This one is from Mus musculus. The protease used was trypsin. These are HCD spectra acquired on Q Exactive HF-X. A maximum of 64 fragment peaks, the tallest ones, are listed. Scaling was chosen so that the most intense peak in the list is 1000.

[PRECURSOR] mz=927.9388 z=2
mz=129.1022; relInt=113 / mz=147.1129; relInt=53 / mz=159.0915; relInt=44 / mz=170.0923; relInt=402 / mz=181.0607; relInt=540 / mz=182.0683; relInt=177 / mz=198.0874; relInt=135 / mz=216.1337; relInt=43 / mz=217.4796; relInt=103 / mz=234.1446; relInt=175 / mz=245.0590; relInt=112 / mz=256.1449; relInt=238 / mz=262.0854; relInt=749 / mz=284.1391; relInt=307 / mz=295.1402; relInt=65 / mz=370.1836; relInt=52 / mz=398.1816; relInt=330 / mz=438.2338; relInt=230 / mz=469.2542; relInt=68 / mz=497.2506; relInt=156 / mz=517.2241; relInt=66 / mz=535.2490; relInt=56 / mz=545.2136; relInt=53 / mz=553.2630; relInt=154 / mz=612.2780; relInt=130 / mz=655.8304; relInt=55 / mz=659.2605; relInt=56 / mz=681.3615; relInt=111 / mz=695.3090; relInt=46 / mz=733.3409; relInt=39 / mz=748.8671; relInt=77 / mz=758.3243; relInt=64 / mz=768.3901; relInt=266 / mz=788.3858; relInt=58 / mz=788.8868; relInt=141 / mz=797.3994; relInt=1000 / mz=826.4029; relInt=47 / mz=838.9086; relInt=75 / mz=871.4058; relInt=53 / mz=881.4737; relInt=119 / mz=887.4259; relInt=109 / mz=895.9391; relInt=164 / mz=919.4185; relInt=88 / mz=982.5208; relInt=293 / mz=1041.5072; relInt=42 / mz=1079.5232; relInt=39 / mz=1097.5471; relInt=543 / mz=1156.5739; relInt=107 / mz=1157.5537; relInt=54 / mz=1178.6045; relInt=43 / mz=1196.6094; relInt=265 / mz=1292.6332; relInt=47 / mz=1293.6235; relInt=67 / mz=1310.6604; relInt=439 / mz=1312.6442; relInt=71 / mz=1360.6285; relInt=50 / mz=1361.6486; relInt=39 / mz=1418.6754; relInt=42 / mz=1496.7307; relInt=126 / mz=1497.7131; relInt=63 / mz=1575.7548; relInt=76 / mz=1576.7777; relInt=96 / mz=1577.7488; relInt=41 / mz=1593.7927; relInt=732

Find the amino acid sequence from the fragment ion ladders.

The precursor is at m/z 927.9388, its charge is 2+, and its neutral mass is 1853.863 Da.

y series, C-terminal residue first, counted from water plus a proton (19.018):
y1 147.1129: +128.0951 = K
y2 234.1446: +87.0317 = S
y4 438.2338: +204.0892 = a mass that would fit F + G
y5 553.2630: +115.0292 = D
y6 681.3615: +128.0985 = K
y7 768.3901: +87.0286 = S
y8 881.4737: +113.0836 = L/I
y9 982.5208: +101.0471 = T
y10 1097.5471: +115.0263 = D
y11 1196.6094: +99.0623 = V
y12 1310.6604: +114.0510 = N
y13 1496.7307: +186.0703 = W
y14 1593.7927: +97.0620 = P
Last y ion to whole peptide (MH+): 261.08 = a mass that would fit M(+15.99) + N

b ions: N-terminus first, starting mass one proton (1.007):
b2 262.0854: +261.0781 = a mass that would fit M(+15.99) + N
b4 545.2136: +283.1282 = a mass that would fit P + W
b5 659.2605: +114.0469 = N
b6 758.3243: +99.0638 = V

What the steps support is <gap 261.0781>PWNVDTLSKD<gap 204.0892>SK; they leave the rest open. Any L could be I.

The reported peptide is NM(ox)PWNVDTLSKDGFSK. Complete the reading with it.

NM(ox) weighs 261.078, for the gap of 261.0781.
GF weighs 204.090, for the gap of 204.0892.
Peptide mass: 1853.862 Da (calculated).

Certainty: 99%
Fragment ions: y14++ at 797.3994, b2 at 262.0854, y14 at 1593.7927, y10 at 1097.5471, y12 at 1310.6604, internal PWN at 398.1816, internal PW at 284.1391, y9 at 982.5208, y7 at 768.3901, y11 at 1196.6094, internal PW-CO at 256.1449, y4 at 438.2338, y2 at 234.1446, parent-CH4SO++ at 895.9391, internal PWNV at 497.2506, y5 at 553.2630, y14-NH3++ at 788.8868, b2-CH4SO at 198.0874, internal PWNVD at 612.2780, y13 at 1496.7307, y8 at 881.4737, y1-H2O at 129.1022, b2-NH3 at 245.0590, y6 at 681.3615, y14-NH3 at 1576.7777, parent-NH3++ at 919.4185, y13++ at 748.8671, y12-NH3 at 1293.6235, a4 at 517.2241, b3-CH4SO at 295.1402, b6 at 758.3243, y14-H2O++ at 788.3858, b5 at 659.2605, y5-H2O at 535.2490, y12++ at 655.8304, b4 at 545.2136, y1 at 147.1129, y12-H2O at 1292.6332, imm. W at 159.0915, y2-H2O at 216.1337, y11-H2O at 1178.6045